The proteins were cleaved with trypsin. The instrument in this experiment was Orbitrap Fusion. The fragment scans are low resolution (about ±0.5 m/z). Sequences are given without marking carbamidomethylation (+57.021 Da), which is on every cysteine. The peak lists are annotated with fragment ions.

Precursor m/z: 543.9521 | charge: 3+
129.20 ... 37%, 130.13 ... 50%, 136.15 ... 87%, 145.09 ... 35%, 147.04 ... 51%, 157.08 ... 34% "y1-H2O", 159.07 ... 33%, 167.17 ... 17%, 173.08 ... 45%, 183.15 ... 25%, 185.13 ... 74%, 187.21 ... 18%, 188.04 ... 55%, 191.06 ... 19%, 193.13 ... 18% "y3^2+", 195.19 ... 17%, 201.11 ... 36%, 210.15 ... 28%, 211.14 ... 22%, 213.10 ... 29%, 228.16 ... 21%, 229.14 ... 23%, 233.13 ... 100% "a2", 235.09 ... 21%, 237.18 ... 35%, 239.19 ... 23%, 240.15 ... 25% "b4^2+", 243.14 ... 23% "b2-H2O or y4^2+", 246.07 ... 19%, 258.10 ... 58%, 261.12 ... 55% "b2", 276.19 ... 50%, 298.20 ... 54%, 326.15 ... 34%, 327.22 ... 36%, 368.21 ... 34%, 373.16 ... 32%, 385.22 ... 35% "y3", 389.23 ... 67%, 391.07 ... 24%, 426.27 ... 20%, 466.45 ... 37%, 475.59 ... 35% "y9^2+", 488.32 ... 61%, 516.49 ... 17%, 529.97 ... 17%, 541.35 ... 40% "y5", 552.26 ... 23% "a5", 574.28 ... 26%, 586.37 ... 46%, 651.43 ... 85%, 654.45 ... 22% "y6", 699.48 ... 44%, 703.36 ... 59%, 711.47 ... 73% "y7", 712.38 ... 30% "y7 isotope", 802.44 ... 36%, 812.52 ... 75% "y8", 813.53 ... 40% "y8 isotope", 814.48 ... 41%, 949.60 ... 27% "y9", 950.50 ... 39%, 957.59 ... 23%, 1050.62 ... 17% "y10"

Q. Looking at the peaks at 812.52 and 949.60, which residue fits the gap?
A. With a residue mass of 137.06, histidine (H) matches the gap of 137.08.

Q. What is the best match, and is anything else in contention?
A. MEAFTTHTGIGVPLR
Probability: 0.99
Competing matches: none in contention